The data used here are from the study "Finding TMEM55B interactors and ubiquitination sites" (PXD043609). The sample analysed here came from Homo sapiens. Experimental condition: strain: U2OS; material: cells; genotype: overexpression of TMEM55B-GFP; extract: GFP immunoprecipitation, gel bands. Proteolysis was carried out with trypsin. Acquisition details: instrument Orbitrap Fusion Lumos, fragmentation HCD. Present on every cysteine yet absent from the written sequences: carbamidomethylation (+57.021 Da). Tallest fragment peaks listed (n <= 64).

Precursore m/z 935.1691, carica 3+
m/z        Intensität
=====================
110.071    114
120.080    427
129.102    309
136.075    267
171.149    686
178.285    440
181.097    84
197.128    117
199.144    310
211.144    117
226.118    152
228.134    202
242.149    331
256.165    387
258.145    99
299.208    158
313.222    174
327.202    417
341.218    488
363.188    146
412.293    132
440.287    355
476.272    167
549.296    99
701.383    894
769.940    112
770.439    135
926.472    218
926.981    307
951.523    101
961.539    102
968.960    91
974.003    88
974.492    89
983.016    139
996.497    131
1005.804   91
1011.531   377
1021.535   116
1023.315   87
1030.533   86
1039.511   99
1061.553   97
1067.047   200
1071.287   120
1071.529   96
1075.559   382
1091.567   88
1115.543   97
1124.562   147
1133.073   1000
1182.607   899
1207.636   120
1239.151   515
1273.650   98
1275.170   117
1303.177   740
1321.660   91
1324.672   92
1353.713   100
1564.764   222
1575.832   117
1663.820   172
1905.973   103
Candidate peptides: {"VVGALVDQGIFEELTRDFLPQLSEK": "very strong"}
PTMs: none
Formula: C127H203N31O40
Matched intensity: 73%
Bonds covered: 14 of 24
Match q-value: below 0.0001
Residues the ladder does not order: F11-E12, E13-D17, F18-L19, P20-Q21, S23-K25
Fragment ions: immonium F at 120.080, y1-H2O at 129.102, a2 at 171.149, b2 at 199.144, LP internal at 211.144, PQ internal at 226.118, VGA internal at 228.134, QL internal at 242.149, b3 at 256.165, y2-H2O at 258.145, a4 at 299.208, b4 at 327.202, VGAL internal at 341.218, y3 at 363.188, a5 at 412.293, b5 at 440.287, y4 at 476.272, y6 at 701.383, y15^2 at 926.472, y15^2 13C at 926.981, y8 at 961.539, y16^2 at 983.016, y17^2 at 1011.531, y18-NH3^2 at 1067.047, y18^2 at 1075.559, y19-NH3^2 at 1124.562, y19^2 at 1133.073, y20^2 at 1182.607, y21^2 at 1239.151, y23^2 at 1303.177, y13 at 1575.832